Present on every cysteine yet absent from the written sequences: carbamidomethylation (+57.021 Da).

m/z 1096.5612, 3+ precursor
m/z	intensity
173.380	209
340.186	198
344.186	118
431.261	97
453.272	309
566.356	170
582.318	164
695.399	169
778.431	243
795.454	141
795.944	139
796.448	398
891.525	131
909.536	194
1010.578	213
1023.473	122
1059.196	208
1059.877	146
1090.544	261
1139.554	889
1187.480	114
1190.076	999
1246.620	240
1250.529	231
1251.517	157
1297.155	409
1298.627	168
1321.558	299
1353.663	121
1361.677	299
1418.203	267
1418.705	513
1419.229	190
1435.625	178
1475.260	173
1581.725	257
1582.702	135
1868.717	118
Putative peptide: IPEILETITPSLAGTAVFIAGSDHFVSDCAR
Probability: 0.85
Modifications: only the fixed ones | Elemental formula: C146H231N37O47S | Precursor error: +2.2 ppm | Matched intensity: 74% | Bonds covered: 10 of 30 | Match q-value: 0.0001 | Protein match: Benzoate 1,2-dioxygenase electron transfer component (benC, A0A0D8FU78) | Residues: 290-320 | Protein's organism: Ferrimicrobium acidiphilum | Measured neutral mass: 3286.662 Da | Order not shown by the fragments: I1-E3, P10-V17, F18-I19, G21-R31
Fragment assignments:
m/z 340.186: b3
m/z 344.186: internal LET
m/z 453.272: b4
m/z 566.356: b5
m/z 582.318: internal PEILE
m/z 695.399: b6
m/z 778.431: b7-H2O
m/z 796.448: b7
m/z 891.525: b8-H2O
m/z 909.536: b8
m/z 1010.578: b9
m/z 1090.544: precursor-H2O 3+
m/z 1139.554: y22 2+
m/z 1190.076: y23 2+
m/z 1246.620: y24 2+
m/z 1250.529: y11
m/z 1297.155: y25 2+
m/z 1321.558: y12
m/z 1361.677: y26 2+
m/z 1418.203: y27 2+
m/z 1418.705: y27 2+ 13C
m/z 1581.725: y14

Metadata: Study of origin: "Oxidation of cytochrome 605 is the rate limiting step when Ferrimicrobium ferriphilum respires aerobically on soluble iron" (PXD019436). The sample comes from Ferrimicrobium acidiphilum DSM 19497. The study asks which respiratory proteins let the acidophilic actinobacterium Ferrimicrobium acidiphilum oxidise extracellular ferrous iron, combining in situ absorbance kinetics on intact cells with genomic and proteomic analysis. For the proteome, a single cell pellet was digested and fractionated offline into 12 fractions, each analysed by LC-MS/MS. Experimental condition: strain: DSM 19497; material: cells. Protein digestion was performed with trypsin. How were the spectra acquired? On Orbitrap Fusion, using HCD.